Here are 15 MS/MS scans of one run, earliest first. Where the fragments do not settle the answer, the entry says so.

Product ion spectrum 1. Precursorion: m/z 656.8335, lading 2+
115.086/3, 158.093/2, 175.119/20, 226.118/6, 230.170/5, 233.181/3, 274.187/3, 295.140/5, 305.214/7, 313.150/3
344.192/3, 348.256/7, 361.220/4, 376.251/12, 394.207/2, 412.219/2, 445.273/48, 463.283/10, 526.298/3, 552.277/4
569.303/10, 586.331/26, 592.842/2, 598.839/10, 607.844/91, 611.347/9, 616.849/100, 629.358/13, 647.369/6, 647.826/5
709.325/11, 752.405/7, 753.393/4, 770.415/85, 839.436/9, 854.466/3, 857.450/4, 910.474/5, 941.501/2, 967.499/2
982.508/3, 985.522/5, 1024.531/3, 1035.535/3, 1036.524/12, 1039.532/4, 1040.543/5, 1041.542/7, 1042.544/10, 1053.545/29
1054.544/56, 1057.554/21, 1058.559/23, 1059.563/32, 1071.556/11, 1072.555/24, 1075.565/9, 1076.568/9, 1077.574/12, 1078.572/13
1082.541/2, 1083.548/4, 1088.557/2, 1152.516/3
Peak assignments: {"175.119": "y1", "274.187": "y2", "361.220": "y3", "586.331": "y5", "770.415": "y7", "376.251": "b1", "158.093": "y1-NH3", "344.192": "y3-NH3", "569.303": "y5-NH3", "752.405": "y7-H2O", "753.393": "y7-NH3", "839.436": "y8-H3PO4", "445.273": "b2-H3PO4", "629.358": "b4-H3PO4", "709.325": "b4-H2O", "854.466": "b6-H3PO4", "941.501": "b7-H3PO4", "348.256": "a1", "607.844": "p-H3PO4++", "647.826": "p-H2O++", "226.118": "internal PQ", "295.140": "internal SPQ-H2O", "313.150": "internal SPQ", "412.219": "internal PQSV", "305.214": "tag ion"}
Top candidate: [+304.2071]-AS[+79.9663]PSPQSVR
ID confidence: 99%
Lower-ranked matches: none in contention
Formula: C46[13C]7H91N14[15N]2O20P; Backbone bonds with an ion: 6 of 8; Neutral mass: 1311.652 Da; Cleavage: one end was not made by the enzyme

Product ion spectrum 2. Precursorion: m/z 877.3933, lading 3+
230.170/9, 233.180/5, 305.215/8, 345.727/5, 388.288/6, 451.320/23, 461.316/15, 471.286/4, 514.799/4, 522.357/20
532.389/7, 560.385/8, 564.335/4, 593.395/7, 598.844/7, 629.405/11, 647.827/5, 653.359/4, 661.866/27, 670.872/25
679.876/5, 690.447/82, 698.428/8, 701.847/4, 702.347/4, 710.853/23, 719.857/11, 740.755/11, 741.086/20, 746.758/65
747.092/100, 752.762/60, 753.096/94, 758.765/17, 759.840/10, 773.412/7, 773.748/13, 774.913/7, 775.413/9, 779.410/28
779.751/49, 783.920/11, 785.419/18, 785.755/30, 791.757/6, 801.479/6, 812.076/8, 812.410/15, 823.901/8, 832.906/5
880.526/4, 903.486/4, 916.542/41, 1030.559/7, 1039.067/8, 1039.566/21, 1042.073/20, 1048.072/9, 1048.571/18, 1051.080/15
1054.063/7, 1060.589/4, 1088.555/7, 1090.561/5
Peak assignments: {"451.320": "y1", "522.357": "y2", "593.395": "y3", "690.447": "y4", "345.727": "y4++", "916.542": "y6", "461.316": "b1", "560.385": "b2", "801.479": "y5-H2O", "629.405": "b3-H3PO4", "532.389": "a2", "305.215": "tag ion"}
Top candidate: [+304.2071]-RVS[+79.9663]S[+79.9663]S[+79.9663]RSVSGS[+79.9663]PEPAAK[+304.2071]
ID confidence: 10%
Lower-ranked matches: [+304.2071]-RVS[+79.9663]S[+79.9663]S[+79.9663]RSVS[+79.9663]GSPEPAAK[+304.2071] - 10%; [+304.2071]-RVS[+79.9663]S[+79.9663]SRS[+79.9663]VSGS[+79.9663]PEPAAK[+304.2071] - 5%; [+304.2071]-RVS[+79.9663]SSRS[+79.9663]VS[+79.9663]GS[+79.9663]PEPAAK[+304.2071] - 5%
Neutral mass: 2629.158 Da

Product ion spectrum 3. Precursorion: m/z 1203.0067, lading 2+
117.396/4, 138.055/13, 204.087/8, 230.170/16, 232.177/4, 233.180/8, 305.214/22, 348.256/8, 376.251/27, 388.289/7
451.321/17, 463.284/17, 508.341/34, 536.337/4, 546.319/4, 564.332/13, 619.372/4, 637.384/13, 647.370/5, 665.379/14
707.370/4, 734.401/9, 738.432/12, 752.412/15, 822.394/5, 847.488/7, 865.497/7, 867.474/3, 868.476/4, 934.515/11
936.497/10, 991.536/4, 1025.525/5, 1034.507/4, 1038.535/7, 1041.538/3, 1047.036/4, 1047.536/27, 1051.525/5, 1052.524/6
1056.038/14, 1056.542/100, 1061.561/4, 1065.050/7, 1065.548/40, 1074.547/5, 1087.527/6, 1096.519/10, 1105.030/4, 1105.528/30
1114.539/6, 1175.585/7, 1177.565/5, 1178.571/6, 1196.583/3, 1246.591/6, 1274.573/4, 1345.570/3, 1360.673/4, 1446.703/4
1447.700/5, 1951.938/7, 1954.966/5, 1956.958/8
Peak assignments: {"451.321": "y1", "508.341": "y2", "637.384": "y3", "738.432": "y4", "867.474": "y5", "376.251": "b1", "463.284": "b2", "564.332": "b3", "665.379": "b4", "752.412": "b5", "865.497": "b6", "619.372": "y3-H2O", "936.497": "y6-H3PO4", "1051.525": "y7-H3PO4", "546.319": "b3-H2O", "647.370": "b4-H2O", "734.401": "b5-H2O", "847.488": "b6-H2O", "934.515": "b7-H3PO4", "991.536": "b8-H3PO4", "348.256": "a1", "536.337": "a3", "305.214": "tag ion", "868.476": "y5 iso1"}
Top candidate: [+304.2071]-ASTTSLS[+79.9663]GS[+79.9663]DS[+79.9663]ETEGK[+304.2071]
ID confidence: 98%
Lower-ranked matches: none in contention
Formula: C76[13C]14H154N19[15N]4O46P3; Backbone bonds with an ion: 11 of 15; Neutral mass: 2403.999 Da

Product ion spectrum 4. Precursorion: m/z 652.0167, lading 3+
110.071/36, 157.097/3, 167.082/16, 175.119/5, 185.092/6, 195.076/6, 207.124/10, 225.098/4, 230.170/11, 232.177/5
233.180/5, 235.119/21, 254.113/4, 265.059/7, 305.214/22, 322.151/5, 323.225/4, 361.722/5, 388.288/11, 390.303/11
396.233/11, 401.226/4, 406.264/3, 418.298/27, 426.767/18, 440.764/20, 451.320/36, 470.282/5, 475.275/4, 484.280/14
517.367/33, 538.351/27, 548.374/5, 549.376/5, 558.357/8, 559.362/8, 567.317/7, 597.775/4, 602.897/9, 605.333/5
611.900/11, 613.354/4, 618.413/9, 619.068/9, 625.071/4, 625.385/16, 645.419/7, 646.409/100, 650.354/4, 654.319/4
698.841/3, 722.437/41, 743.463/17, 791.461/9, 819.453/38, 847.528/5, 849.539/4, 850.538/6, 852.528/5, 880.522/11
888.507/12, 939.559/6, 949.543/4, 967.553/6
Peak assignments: {"451.320": "y1", "538.351": "y2", "625.385": "y3", "722.437": "y4", "361.722": "y4++", "654.319": "y9++", "418.298": "b1", "517.367": "b2", "646.409": "b3", "743.463": "b4", "880.522": "b5", "440.764": "b5++", "967.553": "b6", "484.280": "b6++", "791.461": "y5-H3PO4", "396.233": "y5-H3PO4++", "888.507": "y6-H3PO4", "605.333": "y9-H3PO4++", "949.543": "b6-H2O", "475.275": "b6-H2O++", "567.317": "b8-H3PO4++", "390.303": "a1", "618.413": "a3", "852.528": "a5", "939.559": "a6", "157.097": "internal SP-CO", "167.082": "internal SP-H2O", "185.092": "internal SP", "207.124": "internal PH-CO", "225.098": "internal HS", "235.119": "internal PH", "265.059": "internal PS[+79.9663]", "322.151": "internal PHS", "110.071": "imm(H)", "305.214": "tag ion"}
Top candidate: [+304.2071]-LVEPHSPS[+79.9663]PSSK[+304.2071] via the M+1 peak
ID confidence: 99%
Lower-ranked matches: none in contention
Formula: C71[13C]14H140N17[15N]4O28P; Backbone bonds with an ion: 10 of 11; Neutral mass: 1953.028 Da (M+1 peak)

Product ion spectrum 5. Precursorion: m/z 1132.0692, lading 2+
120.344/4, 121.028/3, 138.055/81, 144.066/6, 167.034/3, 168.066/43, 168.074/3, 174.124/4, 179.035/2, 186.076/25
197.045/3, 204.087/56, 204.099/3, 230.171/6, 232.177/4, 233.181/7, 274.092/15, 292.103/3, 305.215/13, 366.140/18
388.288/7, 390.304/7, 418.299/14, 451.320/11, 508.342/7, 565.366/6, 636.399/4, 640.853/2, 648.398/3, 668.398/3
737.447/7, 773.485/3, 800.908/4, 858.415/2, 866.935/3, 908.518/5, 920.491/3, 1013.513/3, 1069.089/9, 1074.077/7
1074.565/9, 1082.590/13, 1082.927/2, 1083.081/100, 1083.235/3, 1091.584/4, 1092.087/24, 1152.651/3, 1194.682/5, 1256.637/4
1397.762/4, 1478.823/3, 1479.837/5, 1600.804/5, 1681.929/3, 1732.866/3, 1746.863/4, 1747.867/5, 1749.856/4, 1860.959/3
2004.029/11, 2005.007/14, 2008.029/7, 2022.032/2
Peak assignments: {"451.320": "y1", "565.366": "y2", "418.299": "b1", "668.398": "b3", "1013.513": "b6", "1256.637": "b8", "648.398": "y3-H3PO4", "908.518": "y5-H3PO4", "640.853": "y8-H3PO4++", "1746.863": "y12-H3PO4", "390.304": "a1", "1082.590": "p-H3PO4++", "305.215": "tag ion", "1747.867": "y12-H3PO4 iso1"}
Top candidate: [+304.2071]-LYSSEESRPYT[+79.9663]NK[+304.2071] via the M+1 peak
ID confidence: 80%
Lower-ranked matches: none in contention
Neutral mass: 2262.124 Da (M+1 peak)

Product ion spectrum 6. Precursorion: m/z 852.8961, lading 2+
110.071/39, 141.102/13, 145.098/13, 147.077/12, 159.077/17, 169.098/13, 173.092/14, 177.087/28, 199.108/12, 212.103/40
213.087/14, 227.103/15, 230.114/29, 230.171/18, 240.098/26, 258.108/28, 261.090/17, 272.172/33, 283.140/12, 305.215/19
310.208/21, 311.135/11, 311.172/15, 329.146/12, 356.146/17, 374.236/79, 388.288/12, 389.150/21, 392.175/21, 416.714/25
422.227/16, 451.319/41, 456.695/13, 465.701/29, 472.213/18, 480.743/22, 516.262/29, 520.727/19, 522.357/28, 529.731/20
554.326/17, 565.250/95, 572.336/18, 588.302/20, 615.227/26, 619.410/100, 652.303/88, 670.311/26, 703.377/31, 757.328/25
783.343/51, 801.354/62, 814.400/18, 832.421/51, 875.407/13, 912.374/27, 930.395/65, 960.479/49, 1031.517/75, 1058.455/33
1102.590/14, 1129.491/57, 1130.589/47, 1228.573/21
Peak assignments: {"177.087": "y2", "472.213": "b1", "670.311": "b3", "801.354": "b4", "930.395": "b5", "1058.455": "b6", "1129.491": "b7", "159.077": "y2-H2O", "230.114": "y3-H2O", "572.336": "b3-H3PO4", "652.303": "b3-H2O", "703.377": "b4-H3PO4", "783.343": "b4-H2O", "832.421": "b5-H3PO4", "960.479": "b6-H3PO4", "1031.517": "b7-H3PO4", "1130.589": "b8-H3PO4", "145.098": "internal TA-CO", "173.092": "internal TA", "199.108": "internal PT", "240.098": "internal EQ-H2O", "258.108": "internal EQ", "261.090": "internal ME", "311.135": "internal EQA-H2O", "329.146": "internal EQA", "389.150": "internal MEQ", "305.215": "tag ion"}
Top candidate: [+304.2071]-S[+79.9663]PTMEQAVQTASA
ID confidence: 99%
Lower-ranked matches: none in contention
Formula: C61[13C]7H115N16[15N]2O28PS; Backbone bonds with an ion: 7 of 12; Neutral mass: 1703.778 Da; Cleavage: one end was not made by the enzyme

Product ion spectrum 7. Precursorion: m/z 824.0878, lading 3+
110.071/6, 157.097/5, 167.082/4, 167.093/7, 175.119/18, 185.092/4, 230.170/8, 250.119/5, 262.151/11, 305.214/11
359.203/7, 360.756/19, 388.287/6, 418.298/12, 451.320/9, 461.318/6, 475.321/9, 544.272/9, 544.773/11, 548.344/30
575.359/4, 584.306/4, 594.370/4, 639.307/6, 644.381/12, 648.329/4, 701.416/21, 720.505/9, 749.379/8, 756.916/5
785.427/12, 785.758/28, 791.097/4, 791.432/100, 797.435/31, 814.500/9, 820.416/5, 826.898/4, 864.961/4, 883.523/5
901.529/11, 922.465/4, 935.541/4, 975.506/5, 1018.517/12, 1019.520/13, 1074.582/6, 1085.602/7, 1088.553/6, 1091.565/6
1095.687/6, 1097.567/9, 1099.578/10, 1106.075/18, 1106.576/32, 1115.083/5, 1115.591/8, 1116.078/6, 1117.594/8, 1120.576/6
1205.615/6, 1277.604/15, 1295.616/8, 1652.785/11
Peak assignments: {"175.119": "y1", "262.151": "y2", "359.203": "y3", "648.329": "y6", "749.379": "y7", "820.416": "y8", "1018.517": "y10", "418.298": "b1", "475.321": "b2", "701.416": "b4", "814.500": "b5", "901.529": "b6", "544.272": "y5-NH3", "883.523": "b6-H2O", "305.214": "tag ion", "1019.520": "y10 iso1"}
Top candidate: [+304.2071]-LGPELSPSPTS[+79.9663]PTATSTTPSR via the M+2 peak
ID confidence: 75%
Lower-ranked matches: [+304.2071]-LGPELSPS[+79.9663]PTSPTATSTTPSR via the M+2 peak - 10%; [+304.2071]-LGPELSPSPT[+79.9663]SPTATSTTPSR via the M+2 peak - 5%
Neutral mass: 2469.242 Da (M+2 peak)

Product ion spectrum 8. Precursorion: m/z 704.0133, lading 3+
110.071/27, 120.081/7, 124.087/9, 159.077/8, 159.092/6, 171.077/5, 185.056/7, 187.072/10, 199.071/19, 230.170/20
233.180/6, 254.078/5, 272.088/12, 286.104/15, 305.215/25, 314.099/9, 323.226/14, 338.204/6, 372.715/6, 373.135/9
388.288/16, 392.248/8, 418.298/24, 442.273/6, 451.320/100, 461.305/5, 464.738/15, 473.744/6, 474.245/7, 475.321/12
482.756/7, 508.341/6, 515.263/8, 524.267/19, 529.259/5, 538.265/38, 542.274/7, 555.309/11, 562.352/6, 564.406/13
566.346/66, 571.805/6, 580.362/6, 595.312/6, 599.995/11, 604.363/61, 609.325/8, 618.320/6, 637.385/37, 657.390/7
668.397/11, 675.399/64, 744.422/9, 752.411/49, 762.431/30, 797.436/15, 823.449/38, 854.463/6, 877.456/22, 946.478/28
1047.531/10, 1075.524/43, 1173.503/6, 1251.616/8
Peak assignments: {"451.320": "y1", "566.346": "y2", "637.385": "y3", "752.411": "y4", "823.449": "y5", "418.298": "b1", "475.321": "b2", "604.363": "b3", "675.399": "b4", "762.431": "b5", "877.456": "b6", "1173.503": "b8", "657.390": "b4-H2O", "744.422": "b5-H2O", "946.478": "b7-H3PO4", "1075.524": "b8-H3PO4", "159.077": "internal AS", "187.072": "internal GE", "373.135": "internal ADAD", "305.215": "tag ion"}
Top candidate: [+304.2071]-LGEASDS[+79.9663]ELADADK[+304.2071] via the M+1 peak
ID confidence: 99%
Lower-ranked matches: none in contention
Formula: C73[13C]14H144N17[15N]4O36P; Backbone bonds with an ion: 12 of 13; Neutral mass: 2109.018 Da (M+1 peak)

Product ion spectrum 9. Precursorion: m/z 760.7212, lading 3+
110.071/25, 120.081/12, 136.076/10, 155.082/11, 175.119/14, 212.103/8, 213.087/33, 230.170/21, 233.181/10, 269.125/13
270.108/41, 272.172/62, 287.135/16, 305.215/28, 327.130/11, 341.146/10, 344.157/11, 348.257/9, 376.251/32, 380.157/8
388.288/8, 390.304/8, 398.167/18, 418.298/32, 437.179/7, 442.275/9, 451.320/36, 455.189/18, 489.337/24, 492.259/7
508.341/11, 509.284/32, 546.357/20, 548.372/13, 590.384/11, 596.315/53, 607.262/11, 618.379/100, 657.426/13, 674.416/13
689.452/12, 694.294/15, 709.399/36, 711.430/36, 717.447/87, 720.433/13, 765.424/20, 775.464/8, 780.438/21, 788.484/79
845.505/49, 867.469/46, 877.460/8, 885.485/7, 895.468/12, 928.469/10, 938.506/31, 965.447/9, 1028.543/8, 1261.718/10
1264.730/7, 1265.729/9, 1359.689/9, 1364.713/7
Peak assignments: {"175.119": "y1", "272.172": "y2", "607.262": "y5", "694.294": "y6", "965.447": "y9", "376.251": "b1", "489.337": "b2", "618.379": "b3", "717.447": "b4", "788.484": "b5", "845.505": "b6", "509.284": "y5-H3PO4", "596.315": "y6-H3PO4", "709.399": "y7-H3PO4", "780.438": "y8-H3PO4", "867.469": "y9-H3PO4", "938.506": "y10-H3PO4", "348.257": "a1", "590.384": "a3", "689.452": "a4", "155.082": "internal GP", "213.087": "internal PD", "269.125": "internal QAS-H2O", "270.108": "internal GPD", "287.135": "internal QAS", "327.130": "internal GPDG", "341.146": "internal AGPD", "344.157": "internal GQAS", "398.167": "internal PDGQ", "305.215": "tag ion"}
Top candidate: [+304.2071]-ALEVAGPDGQASAISPAS[+79.9663]PR via the M+2 peak
ID confidence: 99%
Lower-ranked matches: none in contention
Formula: C88[13C]7H158N25[15N]2O35P; Backbone bonds with an ion: 11 of 19; Neutral mass: 2279.142 Da (M+2 peak)

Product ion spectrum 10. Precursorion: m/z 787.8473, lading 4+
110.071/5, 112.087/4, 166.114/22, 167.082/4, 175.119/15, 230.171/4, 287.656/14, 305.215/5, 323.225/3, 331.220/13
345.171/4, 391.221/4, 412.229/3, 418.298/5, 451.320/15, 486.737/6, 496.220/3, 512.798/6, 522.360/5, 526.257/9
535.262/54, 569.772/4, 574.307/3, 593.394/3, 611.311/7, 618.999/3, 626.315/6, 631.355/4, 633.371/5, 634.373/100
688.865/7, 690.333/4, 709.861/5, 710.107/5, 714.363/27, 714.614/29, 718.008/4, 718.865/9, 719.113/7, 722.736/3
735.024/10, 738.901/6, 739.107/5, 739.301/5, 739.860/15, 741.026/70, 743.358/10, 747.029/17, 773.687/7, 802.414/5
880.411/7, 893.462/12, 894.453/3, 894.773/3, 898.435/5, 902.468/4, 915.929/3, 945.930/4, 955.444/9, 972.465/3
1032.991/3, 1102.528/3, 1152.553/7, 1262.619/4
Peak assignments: {"175.119": "y1", "331.220": "y2", "166.114": "y2++", "574.307": "y4", "287.656": "y4++", "345.171": "y5++", "972.465": "y7", "486.737": "y7++", "535.262": "y8++", "418.298": "b1", "634.373": "b3", "512.798": "b6++", "955.444": "y7-NH3", "526.257": "y8-H2O++", "569.772": "y9-H3PO4++", "626.315": "y10-H3PO4++", "631.355": "b9-H3PO4++", "688.865": "b10-H3PO4++", "391.221": "internal PHR", "496.220": "internal PPWD", "739.301": "internal PPWDQD", "110.071": "imm(H)", "112.087": "imm(R-NH3)", "305.215": "tag ion"}
Top candidate: [+304.2071]-LTDPHRAPS[+79.9663]DTGS[+79.9663]LS[+79.9663]PPWDQDRR
ID confidence: 80%
Lower-ranked matches: [+304.2071]-LTDPHRAPS[+79.9663]DT[+79.9663]GSLS[+79.9663]PPWDQDRR - 20%
Neutral mass: 3147.360 Da

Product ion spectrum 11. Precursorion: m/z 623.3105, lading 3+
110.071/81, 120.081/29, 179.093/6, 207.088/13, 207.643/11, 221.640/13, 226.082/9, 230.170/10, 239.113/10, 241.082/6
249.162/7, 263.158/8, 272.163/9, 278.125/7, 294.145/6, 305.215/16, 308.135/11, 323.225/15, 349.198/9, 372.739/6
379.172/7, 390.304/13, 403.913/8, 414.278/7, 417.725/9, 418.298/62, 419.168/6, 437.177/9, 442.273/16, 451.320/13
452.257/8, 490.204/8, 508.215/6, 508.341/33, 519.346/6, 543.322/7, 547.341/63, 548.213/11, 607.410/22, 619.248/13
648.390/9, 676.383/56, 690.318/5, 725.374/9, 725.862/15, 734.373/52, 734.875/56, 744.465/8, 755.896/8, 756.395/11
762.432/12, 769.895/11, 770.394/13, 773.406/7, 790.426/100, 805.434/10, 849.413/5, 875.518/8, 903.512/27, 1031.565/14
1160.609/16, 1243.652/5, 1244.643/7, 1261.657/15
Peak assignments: {"418.298": "b1", "547.341": "b2", "676.383": "b3", "790.426": "b4", "903.512": "b5", "1031.565": "b6", "1160.609": "b7", "1261.657": "b8", "773.406": "b4-NH3", "1243.652": "b8-H2O", "1244.643": "b8-NH3", "734.373": "b10-H3PO4++", "769.895": "b11-H3PO4++", "390.304": "a1", "519.346": "a2", "648.390": "a3", "762.432": "a4", "875.518": "a5", "239.113": "internal TH", "110.071": "imm(H)", "305.215": "tag ion", "734.875": "b10-H3PO4++ iso1", "770.394": "b11-H3PO4++ iso1"}
Top candidate: [+304.2071]-LEENLQETHS[+79.9663]AVL via the M+1 peak
ID confidence: 90%
Lower-ranked matches: [+304.2071]-LEENLQET[+79.9663]HSAVL via the M+1 peak - 5%
Formula: C71[13C]7H129N18[15N]2O30P; Backbone bonds with an ion: 8 of 12; Neutral mass: 1866.910 Da (M+1 peak)

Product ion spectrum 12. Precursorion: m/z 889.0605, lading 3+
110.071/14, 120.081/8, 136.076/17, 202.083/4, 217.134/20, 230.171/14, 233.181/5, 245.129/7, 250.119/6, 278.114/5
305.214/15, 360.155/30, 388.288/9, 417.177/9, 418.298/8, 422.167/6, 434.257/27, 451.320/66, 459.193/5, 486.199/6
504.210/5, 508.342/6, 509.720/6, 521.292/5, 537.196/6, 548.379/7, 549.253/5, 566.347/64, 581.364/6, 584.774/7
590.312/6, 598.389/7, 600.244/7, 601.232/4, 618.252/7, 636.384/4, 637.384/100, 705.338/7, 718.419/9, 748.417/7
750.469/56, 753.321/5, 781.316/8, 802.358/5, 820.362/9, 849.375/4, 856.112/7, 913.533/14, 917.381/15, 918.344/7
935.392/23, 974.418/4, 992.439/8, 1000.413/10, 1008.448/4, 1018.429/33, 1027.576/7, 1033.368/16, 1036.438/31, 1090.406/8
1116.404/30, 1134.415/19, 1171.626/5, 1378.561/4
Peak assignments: {"451.320": "y1", "566.347": "y2", "637.384": "y3", "750.469": "y4", "913.533": "y5", "1027.576": "y6", "1171.626": "y8", "434.257": "b1", "521.292": "b2", "918.344": "b5", "1033.368": "b6", "1134.415": "b7", "590.312": "b3-H3PO4", "705.338": "b4-H3PO4", "820.362": "b5-H3PO4", "935.392": "b6-H3PO4", "1036.438": "b7-H3PO4", "1116.404": "b7-H2O", "202.083": "internal SN", "217.134": "internal PF-CO", "245.129": "internal PF", "250.119": "internal NY-CO", "278.114": "internal NY", "360.155": "internal PFD", "417.177": "internal PFDG", "422.167": "internal GSNY", "504.210": "internal PFDGS", "618.252": "internal PFDGSN", "120.081": "imm(F)", "136.076": "imm(Y)", "305.214": "tag ion"}
Top candidate: [+304.2071]-ESS[+79.9663]DDDTPFDGSNYLADK[+304.2071] via the M+1 peak
ID confidence: 75%
Lower-ranked matches: [+304.2071]-ESS[+79.9663]DDDTPFDGSN[+0.9840]YLADK[+304.2071] - 10%; [+304.2071]-ES[+79.9663]SDDDTPFDGSNYLADK[+304.2071] via the M+1 peak - 5%
Neutral mass: 2664.160 Da (M+1 peak)

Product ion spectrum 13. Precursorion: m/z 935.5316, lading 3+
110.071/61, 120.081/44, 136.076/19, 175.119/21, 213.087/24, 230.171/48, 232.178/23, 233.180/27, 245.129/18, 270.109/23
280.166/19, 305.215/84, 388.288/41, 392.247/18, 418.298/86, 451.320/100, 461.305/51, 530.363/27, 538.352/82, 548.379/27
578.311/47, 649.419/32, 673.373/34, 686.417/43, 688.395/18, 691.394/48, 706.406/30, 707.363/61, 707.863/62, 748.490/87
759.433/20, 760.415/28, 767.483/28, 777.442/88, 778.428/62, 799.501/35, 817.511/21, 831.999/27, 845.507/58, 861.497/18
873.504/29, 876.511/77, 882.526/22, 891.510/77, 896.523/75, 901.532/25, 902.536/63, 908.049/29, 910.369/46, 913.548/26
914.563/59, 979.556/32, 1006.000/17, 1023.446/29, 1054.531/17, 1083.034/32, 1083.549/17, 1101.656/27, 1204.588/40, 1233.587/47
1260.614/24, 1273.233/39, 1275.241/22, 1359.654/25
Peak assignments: {"451.320": "y1", "538.352": "y2", "748.490": "y4", "392.247": "b1", "578.311": "b3", "691.394": "b4", "778.428": "b5", "891.510": "b6", "1101.656": "b8", "767.483": "b9++", "831.999": "b10++", "896.523": "b11++", "817.511": "y5-H3PO4", "914.563": "y6-H3PO4", "908.049": "y11-H3PO4++", "760.415": "b5-H2O", "873.504": "b6-H2O", "979.556": "b13-H3PO4++", "902.536": "p-H3PO4+++", "901.532": "internal PIK[+304.2071]EE", "305.215": "tag ion"}
Top candidate: [+304.2071]-SGEISLPIK[+304.2071]EEPS[+79.9663]PISK[+304.2071] via the M+1 peak
ID confidence: 99%
Lower-ranked matches: none in contention
Formula: C104[13C]21H211N22[15N]6O40P; Backbone bonds with an ion: 12 of 16; Neutral mass: 2803.573 Da (M+1 peak)

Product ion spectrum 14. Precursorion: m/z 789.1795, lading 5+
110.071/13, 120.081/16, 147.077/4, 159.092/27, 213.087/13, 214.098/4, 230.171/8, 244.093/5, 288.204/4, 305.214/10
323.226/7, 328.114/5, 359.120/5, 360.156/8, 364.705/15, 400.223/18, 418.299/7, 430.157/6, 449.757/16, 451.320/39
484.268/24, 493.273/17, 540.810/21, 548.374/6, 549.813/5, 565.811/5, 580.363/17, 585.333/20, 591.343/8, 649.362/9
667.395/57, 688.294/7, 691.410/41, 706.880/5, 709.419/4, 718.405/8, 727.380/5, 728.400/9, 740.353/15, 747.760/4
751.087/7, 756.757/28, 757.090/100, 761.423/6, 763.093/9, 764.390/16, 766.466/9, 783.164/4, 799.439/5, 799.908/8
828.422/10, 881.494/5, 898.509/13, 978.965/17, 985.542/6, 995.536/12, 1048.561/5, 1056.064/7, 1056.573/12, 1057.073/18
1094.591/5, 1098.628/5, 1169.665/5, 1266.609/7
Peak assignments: {"451.320": "y1", "580.363": "y2", "667.395": "y3", "766.466": "y4", "881.494": "y5", "995.536": "y6", "1094.591": "y7", "727.380": "y10++", "591.343": "b4", "728.400": "b5", "364.705": "b5++", "799.439": "b6", "400.223": "b6++", "898.509": "b7", "449.757": "b7++", "985.542": "b8", "493.273": "b8++", "1098.628": "b9", "549.813": "b9++", "1169.665": "b10", "585.333": "b10++", "649.362": "b11++", "706.880": "b12++", "764.390": "b13++", "799.908": "b14++", "828.422": "b15++", "978.965": "b18++", "484.268": "b8-H2O++", "540.810": "b9-H2O++", "213.087": "internal DP", "244.093": "internal QD", "328.114": "internal DPD", "359.120": "internal QDD", "360.156": "internal PDF", "430.157": "internal AQDD", "688.294": "internal PDFVND", "110.071": "imm(H)", "120.081": "imm(F)", "159.092": "imm(W)", "305.214": "tag ion"}
Top candidate: [+304.2071]-ASAGHAVSIAQDDAGADDWETDPDFVNDVSEK[+304.2071] via the M+1 peak
ID confidence: 99%
Lower-ranked matches: none in contention
Formula: C156[13C]14H256N40[15N]4O63; Backbone bonds with an ion: 21 of 31; Neutral mass: 3940.861 Da (M+1 peak)

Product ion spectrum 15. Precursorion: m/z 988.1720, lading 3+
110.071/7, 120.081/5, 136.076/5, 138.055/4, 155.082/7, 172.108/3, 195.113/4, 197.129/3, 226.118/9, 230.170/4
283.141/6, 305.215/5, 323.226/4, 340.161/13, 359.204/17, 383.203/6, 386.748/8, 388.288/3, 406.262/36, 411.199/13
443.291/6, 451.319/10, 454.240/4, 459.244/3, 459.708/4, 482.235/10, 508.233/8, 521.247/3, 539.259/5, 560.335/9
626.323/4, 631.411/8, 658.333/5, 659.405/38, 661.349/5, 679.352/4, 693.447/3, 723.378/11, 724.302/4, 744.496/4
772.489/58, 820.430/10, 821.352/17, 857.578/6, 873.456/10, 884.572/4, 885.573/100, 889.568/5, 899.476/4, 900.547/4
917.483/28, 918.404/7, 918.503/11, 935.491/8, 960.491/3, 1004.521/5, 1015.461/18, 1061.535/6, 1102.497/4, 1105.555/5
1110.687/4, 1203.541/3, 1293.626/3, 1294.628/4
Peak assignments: {"359.204": "y3", "724.302": "y6", "821.352": "y7", "918.404": "y8", "459.708": "y8++", "1015.461": "y9", "508.233": "y9++", "1102.497": "y10", "1203.541": "y11", "406.262": "b1", "560.335": "b3", "659.405": "b4", "772.489": "b5", "885.573": "b6", "1110.687": "b9", "626.323": "y6-H3PO4", "723.378": "y7-H3PO4", "820.430": "y8-H3PO4", "917.483": "y9-H3PO4", "459.244": "y9-H3PO4++", "1004.521": "y10-H3PO4", "1105.555": "y11-H3PO4", "1293.626": "y13-H3PO4", "631.411": "a4", "744.496": "a5", "857.578": "a6", "155.082": "internal PG", "195.113": "internal PP", "226.118": "internal PGA", "283.141": "internal PGAG", "340.161": "internal PGAGG", "411.199": "internal PGAGGA", "120.081": "imm(F)", "305.215": "tag ion", "1294.628": "y13-H3PO4 iso1"}
Top candidate: [+304.2071]-TPGVLLPGAGGAAGFGMTSPPPPTS[+79.9663]PSR via the M+1 peak
ID confidence: 90%
Lower-ranked matches: [+304.2071]-TPGVLLPGAGGAAGFGMTSPPPPT[+79.9663]SPSR via the M+1 peak - 5%
Formula: C122[13C]7H207N32[15N]2O41PS; Backbone bonds with an ion: 13 of 27; Neutral mass: 2961.494 Da (M+1 peak)

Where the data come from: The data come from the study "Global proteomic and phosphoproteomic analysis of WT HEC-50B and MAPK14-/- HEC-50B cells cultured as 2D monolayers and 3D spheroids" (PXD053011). Organism: Homo sapiens. CSK lysis, reduction/alkylation, LysC/trypsin digestion, TMTpro 16plex labelling, pooling, high pH reversed-phase fractionation, Fe-NTA phosphopeptide enrichment; nanoLC on Aurora C18, 100 min gradient, Orbitrap Exploris 480 turboTMTpro, HCD. The digestion used trypsin. Fragmentation was carried out by HCD, with Orbitrap Exploris 480 as the instrument.